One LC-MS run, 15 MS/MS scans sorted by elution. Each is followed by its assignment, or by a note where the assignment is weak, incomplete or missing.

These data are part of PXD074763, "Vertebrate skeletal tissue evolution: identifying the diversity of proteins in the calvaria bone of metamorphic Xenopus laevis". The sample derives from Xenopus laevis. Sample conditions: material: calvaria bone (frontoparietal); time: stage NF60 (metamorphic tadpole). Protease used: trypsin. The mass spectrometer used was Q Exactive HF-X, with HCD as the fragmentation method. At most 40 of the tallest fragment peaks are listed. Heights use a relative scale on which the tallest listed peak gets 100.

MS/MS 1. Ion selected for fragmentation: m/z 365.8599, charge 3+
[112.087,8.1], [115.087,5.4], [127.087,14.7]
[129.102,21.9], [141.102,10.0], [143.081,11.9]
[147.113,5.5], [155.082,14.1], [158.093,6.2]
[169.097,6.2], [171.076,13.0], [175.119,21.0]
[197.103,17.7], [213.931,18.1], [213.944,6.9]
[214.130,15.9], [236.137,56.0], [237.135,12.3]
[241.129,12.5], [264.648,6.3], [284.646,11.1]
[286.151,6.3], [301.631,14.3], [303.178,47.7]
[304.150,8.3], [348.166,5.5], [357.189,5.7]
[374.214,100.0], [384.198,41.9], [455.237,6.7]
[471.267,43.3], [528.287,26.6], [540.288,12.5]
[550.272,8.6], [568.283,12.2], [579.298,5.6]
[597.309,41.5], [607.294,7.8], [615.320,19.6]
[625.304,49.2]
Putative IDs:
#1 GRP[Oxidation]GPSGPAGAR | likely, 75%
#2 none of these | unlikely, 25%
Assigned peaks: 175.119: y1, 303.178: y3, 374.214: y4, 471.267: y5, 236.137: y5^2, 528.287: y6, 264.648: y6^2, 615.320: y7, 214.130: b2, 384.198: b4, 241.129: b5^2, 568.283: b6, 284.646: b6^2, 625.304: b7, 158.093: y1-NH3, 286.151: y3-NH3, 357.189: y4-NH3, 597.309: y7-H2O, 197.103: b2-NH3, 550.272: b6-H2O, 607.294: b7-H2O, 304.150: b7-H2O^2, 540.288: a6, 127.087: internal-GP-CO, 141.102: internal-PA-CO, 143.081: internal-P[Oxidation]G-CO, 155.082: internal-GP, 169.097: internal-PA, 171.076: internal-P[Oxidation]G, 112.087: Imm-R-NH3

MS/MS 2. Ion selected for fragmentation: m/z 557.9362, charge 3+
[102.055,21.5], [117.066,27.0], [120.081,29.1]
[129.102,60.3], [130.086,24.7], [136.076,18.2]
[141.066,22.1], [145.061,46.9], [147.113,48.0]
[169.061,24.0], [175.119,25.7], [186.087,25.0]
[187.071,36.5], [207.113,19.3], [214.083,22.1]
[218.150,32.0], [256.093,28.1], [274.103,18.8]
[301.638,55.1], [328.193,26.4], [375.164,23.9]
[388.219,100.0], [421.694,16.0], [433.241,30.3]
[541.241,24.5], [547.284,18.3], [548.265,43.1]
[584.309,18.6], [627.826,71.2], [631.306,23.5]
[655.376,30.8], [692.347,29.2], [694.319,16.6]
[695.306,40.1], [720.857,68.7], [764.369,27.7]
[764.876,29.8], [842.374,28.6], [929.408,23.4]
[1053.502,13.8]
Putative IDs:
#1 GSSGESGRP[Oxidation]GEPGLP[Oxidation]GAK | likely, 70%
#2 none of these | unlikely, 30%
Assigned peaks: 147.113: y1, 218.150: y2, 388.219: y4, 655.376: y7, 328.193: y7^2, 584.309: y12^2, 627.826: y13^2, 692.347: y14^2, 720.857: y15^2, 764.369: y16^2, 145.061: b2, 129.102: y1-H2O, 130.086: y1-NH3, 547.284: y11-NH3^2, 214.083: b3-H2O, 117.066: a2, 169.061: internal-GE-H2O, 187.071: internal-GE, 256.093: internal-SGE-H2O, 274.103: internal-SGE, 102.055: Imm-E, 764.876: y16^2+i

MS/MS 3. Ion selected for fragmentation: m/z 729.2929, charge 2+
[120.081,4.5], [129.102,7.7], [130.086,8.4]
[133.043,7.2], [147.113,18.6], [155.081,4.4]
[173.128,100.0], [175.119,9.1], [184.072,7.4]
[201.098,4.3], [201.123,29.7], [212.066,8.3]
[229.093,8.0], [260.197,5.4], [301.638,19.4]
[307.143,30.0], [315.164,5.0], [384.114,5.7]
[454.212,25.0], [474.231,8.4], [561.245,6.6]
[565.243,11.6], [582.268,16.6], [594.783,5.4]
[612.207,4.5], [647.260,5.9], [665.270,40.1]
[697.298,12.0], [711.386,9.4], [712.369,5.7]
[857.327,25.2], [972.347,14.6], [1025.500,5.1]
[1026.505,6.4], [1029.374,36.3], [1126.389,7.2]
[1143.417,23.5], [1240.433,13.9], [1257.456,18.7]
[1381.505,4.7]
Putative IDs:
#1 SLNNGDC[Carbamidomethyl]DQFC[Carbamidomethyl]K | confident, 99%
Mods: carbamidomethylation on C7 and carbamidomethylation on C11; Cleavages seen: 10 of 11
Assigned peaks: 147.113: y1, 307.143: y2, 454.212: y3, 582.268: y4, 697.298: y5, 857.327: y6, 972.347: y7, 1029.374: y8, 1143.417: y9, 1257.456: y10, 201.123: b2, 315.164: b3, 129.102: y1-H2O, 130.086: y1-NH3, 565.243: y4-NH3, 1126.389: y9-NH3, 1240.433: y10-NH3, 173.128: a2, 201.098: internal-NN-CO, 229.093: internal-NN, 120.081: Imm-F, 133.043: Imm-C(cam)

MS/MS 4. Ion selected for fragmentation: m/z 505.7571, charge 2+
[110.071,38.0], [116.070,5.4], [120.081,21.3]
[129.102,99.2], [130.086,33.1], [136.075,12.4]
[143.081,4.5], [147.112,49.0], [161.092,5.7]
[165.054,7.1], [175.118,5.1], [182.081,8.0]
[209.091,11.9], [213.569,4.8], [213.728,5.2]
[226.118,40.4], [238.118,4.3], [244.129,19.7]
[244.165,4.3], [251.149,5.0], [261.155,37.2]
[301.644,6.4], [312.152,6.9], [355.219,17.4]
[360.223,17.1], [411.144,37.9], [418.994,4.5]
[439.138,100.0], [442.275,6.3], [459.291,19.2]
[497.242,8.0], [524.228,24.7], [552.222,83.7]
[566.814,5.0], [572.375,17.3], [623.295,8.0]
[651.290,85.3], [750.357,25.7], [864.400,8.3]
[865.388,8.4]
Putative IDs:
#1 C[Pyro-carbamidomethyl]SAHIVVNK | likely, 70%
#2 none of these | unlikely, 30%
Assigned peaks: 147.112: y1, 261.155: y2, 360.223: y3, 459.291: y4, 572.375: y5, 355.219: y6^2, 439.138: b4, 552.222: b5, 651.290: b6, 750.357: b7, 864.400: b8, 129.102: y1-H2O, 130.086: y1-NH3, 244.129: y2-NH3, 411.144: a4, 524.228: a5, 623.295: a6, 497.242: precursor-NH3^2, 251.149: internal-HI, 110.071: Imm-H

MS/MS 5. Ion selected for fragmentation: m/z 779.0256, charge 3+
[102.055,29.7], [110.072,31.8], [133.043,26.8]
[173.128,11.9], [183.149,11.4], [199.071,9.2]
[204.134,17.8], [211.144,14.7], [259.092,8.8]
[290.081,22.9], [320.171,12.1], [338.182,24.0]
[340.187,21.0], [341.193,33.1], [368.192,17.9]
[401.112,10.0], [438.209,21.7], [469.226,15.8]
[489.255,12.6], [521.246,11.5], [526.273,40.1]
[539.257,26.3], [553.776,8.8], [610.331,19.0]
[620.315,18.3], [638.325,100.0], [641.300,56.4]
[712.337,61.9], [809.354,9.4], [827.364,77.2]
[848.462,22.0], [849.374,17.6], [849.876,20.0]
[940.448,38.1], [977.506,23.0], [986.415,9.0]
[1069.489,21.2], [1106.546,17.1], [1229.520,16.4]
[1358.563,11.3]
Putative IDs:
#1 SIHSNVPLEEC[Carbamidomethyl]ELDAN[Deamidated]GQHGK | confident, 99%
Mods: carbamidomethylation on C11 and deamidation on N16; Cleavages seen: 15 of 20
Assigned peaks: 204.134: y2, 341.193: y3, 526.273: y5, 641.300: y6, 712.337: y7, 827.364: y8, 940.448: y9, 1069.489: y10, 1229.520: y11, 1358.563: y12, 849.374: y15^2, 338.182: b3, 539.257: b5, 638.325: b6, 368.192: b7^2, 848.462: b8, 977.506: b9, 489.255: b9^2, 1106.546: b10, 553.776: b10^2, 809.354: y8-H2O, 320.171: b3-H2O, 521.246: b5-H2O, 620.315: b6-H2O, 173.128: a2, 610.331: a6, 183.149: internal-PL-CO, 211.144: internal-PL, 259.092: internal-EE, 290.081: internal-EC[Carbamidomethyl], 340.187: internal-PLE, 438.209: internal-HSNV, 469.226: internal-PLEE, 102.055: Imm-E, 110.072: Imm-H, 133.043: Imm-C(cam), 849.876: y15^2+i

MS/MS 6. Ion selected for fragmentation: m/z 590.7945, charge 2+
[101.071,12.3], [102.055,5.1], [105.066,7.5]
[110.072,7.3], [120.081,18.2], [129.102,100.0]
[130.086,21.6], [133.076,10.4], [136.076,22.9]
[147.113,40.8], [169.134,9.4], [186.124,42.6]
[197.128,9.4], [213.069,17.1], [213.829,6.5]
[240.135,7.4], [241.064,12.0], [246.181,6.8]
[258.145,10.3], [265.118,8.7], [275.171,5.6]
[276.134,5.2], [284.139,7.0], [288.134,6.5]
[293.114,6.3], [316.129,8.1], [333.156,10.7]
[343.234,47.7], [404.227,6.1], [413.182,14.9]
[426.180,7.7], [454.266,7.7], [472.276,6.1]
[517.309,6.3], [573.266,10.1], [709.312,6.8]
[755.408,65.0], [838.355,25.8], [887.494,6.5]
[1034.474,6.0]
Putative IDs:
#1 C[Pyro-carbamidomethyl]PGKPWEPVK | likely, 75%
#2 none of these | unlikely, 25%
Assigned peaks: 147.113: y1, 246.181: y2, 343.234: y3, 472.276: y4, 755.408: y6, 241.064: b2, 426.180: b4, 709.312: b6, 838.355: b7, 1034.474: b9, 129.102: y1-H2O, 130.086: y1-NH3, 454.266: y4-H2O, 213.069: a2, 169.134: internal-PV-CO, 186.124: internal-GK, 197.128: internal-PV, 284.139: internal-PW, 288.134: internal-WE-CO, 316.129: internal-WE, 413.182: internal-PWE, 102.055: Imm-E

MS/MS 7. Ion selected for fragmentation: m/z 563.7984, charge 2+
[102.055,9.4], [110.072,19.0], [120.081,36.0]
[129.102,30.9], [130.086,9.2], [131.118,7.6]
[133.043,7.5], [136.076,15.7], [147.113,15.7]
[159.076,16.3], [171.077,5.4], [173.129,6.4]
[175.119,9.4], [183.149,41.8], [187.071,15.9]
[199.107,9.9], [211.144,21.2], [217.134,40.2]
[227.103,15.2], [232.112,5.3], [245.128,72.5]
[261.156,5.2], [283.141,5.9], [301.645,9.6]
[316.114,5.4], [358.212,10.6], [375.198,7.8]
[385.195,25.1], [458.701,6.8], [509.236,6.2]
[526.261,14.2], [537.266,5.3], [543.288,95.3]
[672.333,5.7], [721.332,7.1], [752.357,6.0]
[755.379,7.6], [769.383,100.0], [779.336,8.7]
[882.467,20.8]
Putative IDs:
#1 FPLPEPANNK | confident, 99%
Mods: none; Cleavages seen: 7 of 9
Assigned peaks: 147.113: y1, 261.156: y2, 375.198: y3, 543.288: y5, 672.333: y6, 769.383: y7, 385.195: y7^2, 882.467: y8, 245.128: b2, 358.212: b3, 129.102: y1-H2O, 130.086: y1-NH3, 526.261: y5-NH3, 752.357: y7-NH3, 217.134: a2, 183.149: internal-PL-CO, 199.107: internal-PE-CO, 211.144: internal-PL, 227.103: internal-PE, 283.141: internal-PAN, 509.236: internal-PEPAN, 102.055: Imm-E, 120.081: Imm-F

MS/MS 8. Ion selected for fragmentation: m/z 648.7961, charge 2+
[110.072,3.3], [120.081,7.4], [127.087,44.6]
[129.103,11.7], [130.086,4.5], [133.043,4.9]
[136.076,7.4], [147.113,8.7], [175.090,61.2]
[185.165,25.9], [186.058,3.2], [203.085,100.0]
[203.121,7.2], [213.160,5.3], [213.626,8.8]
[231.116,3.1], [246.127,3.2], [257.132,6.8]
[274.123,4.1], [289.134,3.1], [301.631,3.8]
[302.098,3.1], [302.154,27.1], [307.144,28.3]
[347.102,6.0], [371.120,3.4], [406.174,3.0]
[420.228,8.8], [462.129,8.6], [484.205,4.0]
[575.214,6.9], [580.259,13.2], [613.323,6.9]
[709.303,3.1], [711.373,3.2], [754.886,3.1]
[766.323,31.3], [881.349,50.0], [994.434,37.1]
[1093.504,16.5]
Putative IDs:
#1 AMVIDGEC[Carbamidomethyl]IC[Carbamidomethyl]K selected as M+1 | confident, 99%
Mods: carbamidomethylation on C8 and carbamidomethylation on C10; Cleavages seen: 9 of 10
Assigned peaks: 147.113: y1, 307.144: y2, 420.228: y3, 580.259: y4, 709.303: y5, 766.323: y6, 881.349: y7, 994.434: y8, 1093.504: y9, 203.085: b2, 302.154: b3, 129.103: y1-H2O, 130.086: y1-NH3, 289.134: y2-H2O, 175.090: a2, 185.165: internal-VI-CO, 203.121: internal-MV-CO, 213.160: internal-VI, 231.116: internal-MV, 246.127: internal-C[Carbamidomethyl]I-CO, 274.123: internal-C[Carbamidomethyl]I, 302.098: internal-DGE, 347.102: internal-GEC[Carbamidomethyl], 462.129: internal-DGEC[Carbamidomethyl], 133.043: Imm-C(cam)

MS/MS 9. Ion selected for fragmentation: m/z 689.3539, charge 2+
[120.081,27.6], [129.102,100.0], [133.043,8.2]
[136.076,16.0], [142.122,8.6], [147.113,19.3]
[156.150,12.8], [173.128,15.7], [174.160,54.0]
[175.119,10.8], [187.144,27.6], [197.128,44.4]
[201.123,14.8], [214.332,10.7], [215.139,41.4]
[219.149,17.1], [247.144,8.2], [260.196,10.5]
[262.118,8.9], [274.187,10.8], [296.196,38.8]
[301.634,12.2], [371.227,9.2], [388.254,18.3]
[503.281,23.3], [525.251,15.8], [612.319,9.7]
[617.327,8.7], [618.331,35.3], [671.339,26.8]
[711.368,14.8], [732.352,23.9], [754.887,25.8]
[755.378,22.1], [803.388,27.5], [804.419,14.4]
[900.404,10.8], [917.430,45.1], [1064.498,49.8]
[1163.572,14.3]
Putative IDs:
#1 LTVFNANDN[Deamidated]QIK | probable, 85%
#2 LTVFNAN[Deamidated]DNQIK | unlikely, 10%
Mods: deamidation on N9; Cleavages seen: 9 of 11
Assigned peaks, taking the likeliest candidate: 147.113: y1, 260.196: y2, 388.254: y3, 503.281: y4, 732.352: y6, 803.388: y7, 917.430: y8, 1064.498: y9, 1163.572: y10, 215.139: b2, 129.102: y1-H2O, 371.227: y3-NH3, 900.404: y8-NH3, 197.128: b2-H2O, 296.196: b3-H2O, 187.144: a2, 173.128: internal-TV-CO, 201.123: internal-TV, 219.149: internal-VF-CO, 247.144: internal-VF, 262.118: internal-FN, 120.081: Imm-F

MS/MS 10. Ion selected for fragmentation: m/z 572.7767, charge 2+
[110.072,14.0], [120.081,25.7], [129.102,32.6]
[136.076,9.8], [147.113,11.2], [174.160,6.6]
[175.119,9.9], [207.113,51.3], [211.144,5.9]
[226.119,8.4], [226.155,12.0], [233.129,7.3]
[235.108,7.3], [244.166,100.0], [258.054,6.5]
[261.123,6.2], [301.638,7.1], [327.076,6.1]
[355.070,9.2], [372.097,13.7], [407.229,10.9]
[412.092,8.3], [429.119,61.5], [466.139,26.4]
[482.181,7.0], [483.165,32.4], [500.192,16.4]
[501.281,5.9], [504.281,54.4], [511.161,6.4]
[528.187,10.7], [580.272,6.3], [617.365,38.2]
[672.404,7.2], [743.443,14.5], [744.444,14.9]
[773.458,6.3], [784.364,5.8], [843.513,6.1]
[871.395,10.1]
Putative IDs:
#1 C[Carbamidomethyl]N[Ammonia-loss]NGVIPYPK | possible, 45%
#2 C[Carbamidomethyl]NN[Ammonia-loss]GVIPYPK | unlikely, 30%
#3 none of these | unlikely, 25%
Assigned peaks, taking the likeliest candidate: 147.113: y1, 244.166: y2, 407.229: y3, 504.281: y4, 617.365: y5, 773.458: y7, 258.054: b2, 372.097: b3, 429.119: b4, 528.187: b5, 129.102: y1-H2O, 226.155: y2-H2O, 355.070: b3-NH3, 412.092: b4-NH3, 511.161: b5-NH3, 500.192: a5, 211.144: internal-IP, 233.129: internal-PY-CO, 261.123: internal-PY, 136.076: Imm-Y

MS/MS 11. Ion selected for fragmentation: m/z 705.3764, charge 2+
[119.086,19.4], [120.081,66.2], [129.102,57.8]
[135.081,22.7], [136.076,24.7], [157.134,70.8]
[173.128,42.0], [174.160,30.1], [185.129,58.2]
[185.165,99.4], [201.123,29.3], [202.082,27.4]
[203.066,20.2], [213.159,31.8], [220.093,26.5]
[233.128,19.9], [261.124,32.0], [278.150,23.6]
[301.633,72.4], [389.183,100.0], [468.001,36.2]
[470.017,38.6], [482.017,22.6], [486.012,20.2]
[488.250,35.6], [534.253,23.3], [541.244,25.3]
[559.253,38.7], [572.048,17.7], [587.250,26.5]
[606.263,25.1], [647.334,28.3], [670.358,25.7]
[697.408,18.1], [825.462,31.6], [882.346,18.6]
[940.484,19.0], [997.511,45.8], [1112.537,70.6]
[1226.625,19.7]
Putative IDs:
#1 ALIDGN[Deamidated]QFVLYR | confident, 98%
Mods: deamidation on N6; Cleavages seen: 6 of 11
Assigned peaks: 697.408: y5, 825.462: y6, 940.484: y7, 997.511: y8, 1112.537: y9, 185.129: b2, 157.134: a2, 120.081: Imm-F, 136.076: Imm-Y

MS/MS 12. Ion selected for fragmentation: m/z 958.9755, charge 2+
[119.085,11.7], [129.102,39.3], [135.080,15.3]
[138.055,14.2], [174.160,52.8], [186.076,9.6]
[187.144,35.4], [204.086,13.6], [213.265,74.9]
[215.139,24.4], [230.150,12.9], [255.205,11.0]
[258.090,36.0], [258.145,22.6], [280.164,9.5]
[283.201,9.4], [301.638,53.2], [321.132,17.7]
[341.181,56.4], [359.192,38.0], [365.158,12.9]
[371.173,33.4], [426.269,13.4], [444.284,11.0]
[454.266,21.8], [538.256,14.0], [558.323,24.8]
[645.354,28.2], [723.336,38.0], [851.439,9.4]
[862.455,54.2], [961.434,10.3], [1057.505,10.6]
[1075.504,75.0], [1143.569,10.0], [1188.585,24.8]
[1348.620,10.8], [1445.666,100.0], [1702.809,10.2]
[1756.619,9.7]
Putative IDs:
#1 TISGLPC[Carbamidomethyl]LPW[Dioxidation]DSPSVQK | probable, 85%
#2 none of these | unlikely, 15%
Mods: carbamidomethylation on C7 and dioxidation on W10; Cleavages seen: 8 of 16
Assigned peaks: 558.323: y5, 645.354: y6, 1075.504: y9, 538.256: y9^2, 1188.585: y10, 1348.620: y11, 1445.666: y12, 723.336: y12^2, 1702.809: y15, 215.139: b2, 359.192: b4, 129.102: y1-H2O, 258.145: y2-NH3, 341.181: b4-H2O, 454.266: b5-H2O, 187.144: a2, 258.090: internal-PC[Carbamidomethyl], 371.173: internal-LPC[Carbamidomethyl]

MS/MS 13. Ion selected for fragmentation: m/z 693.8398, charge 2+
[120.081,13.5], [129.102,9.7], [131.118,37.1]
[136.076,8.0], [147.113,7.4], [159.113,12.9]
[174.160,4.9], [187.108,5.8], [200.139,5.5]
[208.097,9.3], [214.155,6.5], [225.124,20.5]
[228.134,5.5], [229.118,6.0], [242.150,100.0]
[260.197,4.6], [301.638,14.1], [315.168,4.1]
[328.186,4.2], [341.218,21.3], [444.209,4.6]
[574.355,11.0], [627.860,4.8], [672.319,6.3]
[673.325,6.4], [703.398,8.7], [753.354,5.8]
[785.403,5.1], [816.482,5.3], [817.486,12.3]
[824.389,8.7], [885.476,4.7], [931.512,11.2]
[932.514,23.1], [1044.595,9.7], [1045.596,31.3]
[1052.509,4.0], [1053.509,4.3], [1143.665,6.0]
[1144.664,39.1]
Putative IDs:
#1 SVFDLADTFQSR selected as M+1 | likely, 70%
#2 none of these | unlikely, 30%
Assigned peaks: 753.354: y6, 824.389: y7, 1052.509: y9, 187.108: b2, 159.113: a2, 120.081: Imm-F, 1053.509: y9+i

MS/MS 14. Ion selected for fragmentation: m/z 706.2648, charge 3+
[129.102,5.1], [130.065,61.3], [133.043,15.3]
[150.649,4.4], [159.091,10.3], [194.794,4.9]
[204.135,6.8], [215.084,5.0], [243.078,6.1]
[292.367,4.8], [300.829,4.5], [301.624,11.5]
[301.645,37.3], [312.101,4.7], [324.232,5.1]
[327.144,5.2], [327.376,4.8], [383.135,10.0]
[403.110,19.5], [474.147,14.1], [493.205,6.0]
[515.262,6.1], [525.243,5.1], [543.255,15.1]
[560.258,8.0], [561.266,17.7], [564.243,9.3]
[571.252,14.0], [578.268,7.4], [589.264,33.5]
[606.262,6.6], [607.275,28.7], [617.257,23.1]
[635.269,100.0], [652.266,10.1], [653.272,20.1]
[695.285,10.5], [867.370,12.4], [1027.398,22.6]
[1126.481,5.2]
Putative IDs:
#1 C[Pyro-carbamidomethyl]VC[Carbamidomethyl]AC[Carbamidomethyl]GNWVC[Carbamidomethyl]TAMAC[Carbamidomethyl]EGK | likely, 75%
#2 none of these | unlikely, 25%
Assigned peaks: 204.135: y2, 493.205: y4, 564.243: y5, 695.285: y6, 867.370: y8, 1027.398: y9, 1126.481: y10, 243.078: b2, 403.110: b3, 474.147: b4, 129.102: y1-H2O, 215.084: a2, 133.043: Imm-C(cam), 159.091: Imm-W

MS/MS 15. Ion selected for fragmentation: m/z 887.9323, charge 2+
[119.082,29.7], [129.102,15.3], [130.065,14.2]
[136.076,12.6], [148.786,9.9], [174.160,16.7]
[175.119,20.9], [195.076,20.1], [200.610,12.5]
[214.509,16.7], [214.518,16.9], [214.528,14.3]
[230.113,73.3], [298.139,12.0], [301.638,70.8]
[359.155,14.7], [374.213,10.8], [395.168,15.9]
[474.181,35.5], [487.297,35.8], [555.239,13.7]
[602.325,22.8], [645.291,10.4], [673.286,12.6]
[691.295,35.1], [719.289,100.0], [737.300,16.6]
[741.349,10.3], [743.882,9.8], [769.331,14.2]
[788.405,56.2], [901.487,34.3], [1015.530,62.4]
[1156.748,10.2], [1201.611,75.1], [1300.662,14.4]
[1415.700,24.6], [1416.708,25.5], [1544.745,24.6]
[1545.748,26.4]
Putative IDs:
#1 TQEDVWNLWDLQAR selected as M+1 | confident, 99%
Mods: none; Cleavages seen: 11 of 13
Assigned peaks: 175.119: y1, 374.213: y3, 487.297: y4, 602.325: y5, 788.405: y6, 901.487: y7, 1015.530: y8, 1201.611: y9, 1415.700: y11, 1544.745: y12, 230.113: b2, 359.155: b3, 474.181: b4, 555.239: b5-H2O, 1416.708: y11+i, 1545.748: y12+i